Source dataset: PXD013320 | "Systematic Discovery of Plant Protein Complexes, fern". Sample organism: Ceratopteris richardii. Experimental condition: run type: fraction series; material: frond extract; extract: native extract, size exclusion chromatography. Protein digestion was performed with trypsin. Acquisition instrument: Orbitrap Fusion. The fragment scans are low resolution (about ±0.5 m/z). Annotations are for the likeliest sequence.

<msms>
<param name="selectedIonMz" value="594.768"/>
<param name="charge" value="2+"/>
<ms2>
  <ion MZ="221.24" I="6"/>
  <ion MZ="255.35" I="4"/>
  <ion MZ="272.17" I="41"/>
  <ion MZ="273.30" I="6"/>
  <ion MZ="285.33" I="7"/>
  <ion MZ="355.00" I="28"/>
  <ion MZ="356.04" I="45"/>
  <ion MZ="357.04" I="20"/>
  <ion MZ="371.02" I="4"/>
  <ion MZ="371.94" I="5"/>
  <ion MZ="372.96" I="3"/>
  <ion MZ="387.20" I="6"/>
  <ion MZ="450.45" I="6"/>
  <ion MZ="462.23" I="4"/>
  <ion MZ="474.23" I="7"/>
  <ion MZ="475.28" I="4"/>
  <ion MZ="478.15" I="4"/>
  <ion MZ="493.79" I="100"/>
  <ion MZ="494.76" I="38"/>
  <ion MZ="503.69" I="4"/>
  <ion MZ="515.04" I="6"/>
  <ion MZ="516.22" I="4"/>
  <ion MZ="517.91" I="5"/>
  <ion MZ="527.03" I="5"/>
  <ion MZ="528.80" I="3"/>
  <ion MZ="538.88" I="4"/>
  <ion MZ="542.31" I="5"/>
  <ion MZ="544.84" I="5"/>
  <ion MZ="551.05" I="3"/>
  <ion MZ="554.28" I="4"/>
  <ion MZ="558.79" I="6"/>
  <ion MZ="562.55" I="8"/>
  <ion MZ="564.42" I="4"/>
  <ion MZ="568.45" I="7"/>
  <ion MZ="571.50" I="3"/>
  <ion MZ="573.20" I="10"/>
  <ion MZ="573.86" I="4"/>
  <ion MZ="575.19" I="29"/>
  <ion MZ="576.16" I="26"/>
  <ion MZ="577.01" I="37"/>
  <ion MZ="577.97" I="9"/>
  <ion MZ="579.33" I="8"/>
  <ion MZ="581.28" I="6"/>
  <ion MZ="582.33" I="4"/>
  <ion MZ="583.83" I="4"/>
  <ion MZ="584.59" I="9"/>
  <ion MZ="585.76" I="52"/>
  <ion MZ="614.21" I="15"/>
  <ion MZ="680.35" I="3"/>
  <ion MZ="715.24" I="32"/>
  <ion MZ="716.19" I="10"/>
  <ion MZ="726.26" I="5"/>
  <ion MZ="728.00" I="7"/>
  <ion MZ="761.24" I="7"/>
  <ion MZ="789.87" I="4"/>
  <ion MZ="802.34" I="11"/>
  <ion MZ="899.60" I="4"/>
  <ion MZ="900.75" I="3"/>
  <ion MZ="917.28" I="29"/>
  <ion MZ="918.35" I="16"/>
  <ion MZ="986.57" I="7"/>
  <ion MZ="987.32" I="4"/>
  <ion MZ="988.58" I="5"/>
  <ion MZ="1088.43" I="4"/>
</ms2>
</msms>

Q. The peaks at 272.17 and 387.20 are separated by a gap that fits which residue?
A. Subtraction gives 115.03, which matches the residue mass of aspartate (D) (115.03).

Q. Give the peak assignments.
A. y2 +PR at 272.17, y3 +D at 387.20, y4 +S at 474.23, y5 +T at 575.19, y6 +W at 761.24, y8 2+ +PQ at 493.79, b5 at 614.21, b6 +T at 715.24, b7 +S at 802.34, b8 +D at 917.28, p-H2O 2+ at 585.76, b6 M+1 at 716.19, b8 M+1 at 918.35

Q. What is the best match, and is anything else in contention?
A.
  SDPQWTSDPR, probability 0.99

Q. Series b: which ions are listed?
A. b5, b6, b7 and b8.

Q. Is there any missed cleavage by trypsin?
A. None present.